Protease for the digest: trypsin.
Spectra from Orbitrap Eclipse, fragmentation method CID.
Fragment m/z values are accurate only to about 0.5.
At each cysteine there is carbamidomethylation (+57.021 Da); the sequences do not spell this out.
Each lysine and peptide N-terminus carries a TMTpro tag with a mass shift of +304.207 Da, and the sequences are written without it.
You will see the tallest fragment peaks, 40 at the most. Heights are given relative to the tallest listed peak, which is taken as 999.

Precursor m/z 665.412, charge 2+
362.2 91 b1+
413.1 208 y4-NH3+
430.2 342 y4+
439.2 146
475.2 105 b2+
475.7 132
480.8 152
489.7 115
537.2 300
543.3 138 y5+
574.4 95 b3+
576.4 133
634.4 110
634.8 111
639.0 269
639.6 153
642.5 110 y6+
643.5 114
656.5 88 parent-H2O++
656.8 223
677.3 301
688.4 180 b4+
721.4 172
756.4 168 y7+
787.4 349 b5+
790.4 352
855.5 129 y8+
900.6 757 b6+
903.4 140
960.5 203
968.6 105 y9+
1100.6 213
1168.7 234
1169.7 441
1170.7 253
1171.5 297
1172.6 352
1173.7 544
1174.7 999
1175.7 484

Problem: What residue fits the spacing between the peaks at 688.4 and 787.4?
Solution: The spacing of 99.0 matches valine (V), whose residue mass is 99.1.

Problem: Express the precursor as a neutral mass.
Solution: Evaluating 2 × (m/z − 1.00728) gives 1328.809 Da.

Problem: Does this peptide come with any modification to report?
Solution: None to report.

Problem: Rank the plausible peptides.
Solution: GLVNVLPTGR
Confidence: 0.99